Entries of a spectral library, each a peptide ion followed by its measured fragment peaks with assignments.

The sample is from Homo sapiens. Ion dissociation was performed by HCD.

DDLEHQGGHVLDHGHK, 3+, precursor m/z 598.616
110.072=100 (immonium H),
129.102=21 (y1-H2O),
130.086=18 (y1-NH3),
147.113=29 (y1),
156.077=10,
167.093=7 (internal GH-CO),
185.056=15,
195.088=11 (internal GH),
203.066=16 (a2),
231.061=35 (b2),
249.098=7 (internal EH-H2O),
266.125=10 (internal HQ),
266.161=11 (y2-H2O),
267.109=10 (internal EH),
284.172=19 (y2),
316.150=8 (a3),
341.193=17 (y3),
344.145=21 (b3),
403.220=9 (y7++),
441.222=12,
460.242=9 (y4-H2O),
471.750=7 (y8++),
476.265=8,
478.253=49 (y4),
481.209=67,
495.207=71 (b9++),
515.927=7,
521.931=21 (y14+++),
528.772=8 (y10++),
530.744=13,
540.581=12,
544.742=16 (b10++),
555.916=7,
556.252=8,
560.266=10,
560.607=7,
574.278=7,
575.275=10,
582.252=7 (a5),
583.794=10 (y11-H2O++),
584.289=14 (y11-NH3++),
586.940=13,
592.612=43 (p-H2O+++),
592.802=10 (y11++),
592.945=55 (p-NH3+++),
610.246=13 (b5),
652.324=14 (y12-H2O++),
658.797=22 (b12++),
661.329=53 (y12++),
688.353=16 (y6-H2O),
706.363=56 (y6),
716.845=23 (y13-H2O++),
725.850=25 (y13++),
738.307=10 (b6),
755.838=13 (b14++),
782.392=12 (y14++),
805.432=26 (y7),
810.371=9,
824.364=11 (b15++),
833.372=15,
844.407=8,
852.349=21 (b8),
989.408=22 (b9),
1056.532=10 (y10)
How sure: high

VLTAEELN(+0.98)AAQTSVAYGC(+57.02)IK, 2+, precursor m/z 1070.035
173.092=14 (internal TA),
173.128=10,
175.119=6,
185.165=14 (a2),
201.087=10 (internal AE),
201.123=11,
213.160=13 (b2),
243.108=9,
258.145=11 (internal SVA),
263.139=14,
296.196=9 (b3-H2O),
300.156=10 (internal LN(+0.98)A),
302.134=14 (internal TAE),
314.208=6 (b3),
330.130=10 (internal AEE),
367.234=14 (b4-H2O),
369.250=5,
387.185=23,
401.203=9,
431.176=18 (internal TAEE),
454.211=5,
477.250=36 (y4),
496.277=9 (b5-H2O),
526.250=10,
530.250=6,
544.261=13,
558.289=9,
625.317=17 (b6-H2O),
640.309=33 (y5),
643.327=21 (b6),
655.314=5,
657.340=5,
711.349=42 (y6),
738.402=5 (b7-H2O),
756.420=5 (b7),
771.442=21,
810.419=9 (y7),
821.943=9,
835.414=12,
860.923=9,
878.428=9,
889.515=5,
897.443=25 (y8),
922.950=33,
942.485=5 (b9),
975.006=9,
998.494=26 (y9),
1042.617=59,
1109.530=10 (y10-NH3),
1126.558=19 (y10),
1197.589=60 (y11),
1231.603=13,
1262.609=5,
1268.621=22 (y12),
1365.643=9 (y13-H2O),
1366.637=10 (y13-NH3),
1367.695=10,
1383.656=100 (y13),
1496.731=36 (y14),
1625.792=25 (y15),
1626.760=18,
1667.891=51,
1754.809=11 (y16),
1755.844=5
How sure: high

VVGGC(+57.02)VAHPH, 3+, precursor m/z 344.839
101.071=3,
110.072=47 (immonium H),
115.051=13 (internal GG),
116.017=3,
120.081=11,
129.102=9 (internal VG-CO),
130.086=3,
132.077=14,
133.043=47 (immonium C(cam)),
136.076=6,
138.066=4 (y1-H2O),
147.113=4,
156.077=26 (y1),
157.097=9 (internal VG),
157.134=4,
158.093=4,
166.061=6,
171.149=88 (a2),
175.119=6,
181.108=6 (internal AH-CO),
184.072=6,
190.065=3 (internal GC(+57.02)-CO),
192.077=7,
199.144=14 (b2),
201.033=3,
209.103=24 (internal AH),
218.059=9 (internal GC(+57.02)),
230.113=3,
232.111=15 (internal C(+57.02)V-CO),
235.119=50 (y2-H2O),
238.658=11,
247.086=10,
252.656=8,
253.129=100 (y2),
255.146=5,
260.106=4 (internal C(+57.02)V),
273.135=28,
275.081=40 (internal GGC(+57.02)),
275.125=3,
283.140=12,
301.130=21,
308.172=17 (internal VAH),
317.126=4 (internal GC(+57.02)V),
352.152=5,
354.167=8,
360.666=16 (y6++),
372.178=9 (y3-H2O),
373.208=5,
374.149=5 (internal VGGC(+57.02)),
389.177=7 (y7++),
390.188=10 (y3),
417.687=12 (y8++),
445.186=3,
461.226=36 (y4),
468.202=5 (internal C(+57.02)VAH),
504.303=3,
525.224=3,
550.289=3,
554.251=6,
560.294=30 (y5),
582.246=12,
720.325=5 (y6),
777.347=4 (y7),
834.368=14 (y8)
How sure: high

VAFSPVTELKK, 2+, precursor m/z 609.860
86.097=33 (immonium L/I),
101.108=10 (immonium K),
110.072=11,
120.081=99 (immonium F),
127.086=9,
129.102=81 (y1-H2O),
130.086=9 (y1-NH3),
131.082=11,
143.118=70 (a2),
147.113=18 (y1),
159.077=29,
169.133=8 (internal PV-CO),
171.113=92 (b2),
175.119=18,
185.092=10 (internal SP),
185.128=8,
191.117=10 (internal AF-CO),
197.128=9 (internal PV),
207.113=23 (internal FS-CO),
219.113=10 (internal AF),
230.113=62,
235.107=28 (internal FS),
239.094=15,
273.159=13,
275.208=9 (y2),
299.061=12,
306.145=11 (internal AFS),
315.203=7,
318.181=21 (b3),
343.196=8,
345.175=7,
355.069=49,
388.293=9 (y3),
405.213=10 (b4),
407.755=56 (y7++),
427.219=13 (internal PVTE),
448.235=10,
451.272=17 (y8++),
515.802=9 (y9-H2O++),
524.809=10 (y9++),
533.301=8,
540.307=10 (internal PVTEL),
561.318=15,
590.325=54,
600.844=14,
601.337=10 (b6),
618.383=18 (y5),
627.327=9,
668.397=11 (internal PVTELK),
674.402=30,
689.394=20,
717.460=7,
773.470=16,
790.441=27,
805.392=12,
814.502=100 (y7),
841.448=13,
874.517=19,
877.473=63,
901.534=54 (y8),
989.545=30,
1048.604=45 (y9),
1090.593=42,
1119.638=17 (y10)
How sure: high

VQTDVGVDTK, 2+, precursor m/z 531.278
117.103=22,
129.103=10 (y1-H2O),
130.086=2 (y1-NH3),
147.113=3 (y1),
185.092=5,
194.081=7,
200.139=3 (a2),
211.108=20 (b2-NH3),
219.079=3,
228.134=36 (b2),
228.156=2,
230.149=3 (y2-H2O),
240.134=3,
248.161=31 (y2),
272.970=6,
290.115=2,
291.944=2,
308.971=18,
310.911=7,
316.149=2 (internal TDV),
318.147=2,
329.184=2 (b3),
332.127=17,
347.973=10,
363.187=15 (y3),
371.190=3 (internal DVGV),
373.171=6 (internal TDVG),
376.194=5,
381.174=2,
399.188=5,
403.166=16,
409.172=2,
412.925=10,
427.187=2 (b4-NH3),
429.930=2,
462.257=5 (y4),
463.735=3,
464.957=2,
472.242=2,
472.736=16 (y9-H2O++),
484.203=2,
499.758=3,
504.254=5,
505.251=2,
513.758=6,
519.278=31 (y5),
522.270=7 (p-H2O++),
522.761=2 (p-NH3++),
561.276=34,
578.068=2,
587.268=7,
618.345=27 (y6),
660.343=15,
697.309=2,
704.764=2,
731.381=13,
733.372=16 (y7),
788.429=3,
816.408=7 (y8-H2O),
817.423=2,
834.420=100 (y8),
927.443=2,
945.455=17 (y9-NH3),
962.470=6
How sure: high